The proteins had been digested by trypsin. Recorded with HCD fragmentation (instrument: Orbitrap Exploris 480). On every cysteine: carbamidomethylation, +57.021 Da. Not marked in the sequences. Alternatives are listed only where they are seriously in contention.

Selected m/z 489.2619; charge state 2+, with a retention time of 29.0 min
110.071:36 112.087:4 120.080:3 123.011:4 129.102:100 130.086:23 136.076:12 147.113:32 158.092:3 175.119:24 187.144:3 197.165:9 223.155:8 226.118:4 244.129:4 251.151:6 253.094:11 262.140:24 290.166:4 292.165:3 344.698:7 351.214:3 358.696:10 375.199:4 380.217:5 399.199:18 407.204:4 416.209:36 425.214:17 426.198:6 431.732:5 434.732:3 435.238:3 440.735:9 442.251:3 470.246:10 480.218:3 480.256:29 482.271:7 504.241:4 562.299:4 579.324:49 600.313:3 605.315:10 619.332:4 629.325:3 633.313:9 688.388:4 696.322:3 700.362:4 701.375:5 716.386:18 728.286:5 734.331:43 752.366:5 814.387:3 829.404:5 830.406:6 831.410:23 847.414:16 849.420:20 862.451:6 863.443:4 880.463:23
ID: PPRIDHDK (0.98)
Mass error: +0.2 ppm; Intensity explained: 64%; Cleavage: one end was not made by the enzyme
Fragment matches:
110.071  Imm-H
112.087  Imm-R-17
129.102  y1-18
130.086  y1-17
147.113  y1
244.129  y2-18
253.094  internal DH
262.140  y2
290.166  b5^2
351.214  b3
358.696  b6^2
399.199  y3
407.204  b7-18^2
416.209  b7^2
431.732  y7-18^2
440.735  y7^2
480.256  parent-18^2
482.271  internal PRID
562.299  b5-17
579.324  b5
619.332  internal PRIDH
688.388  a6
716.386  b6
814.387  b7-17
831.410  b7
862.451  y7-18
863.443  y7-17
880.463  y7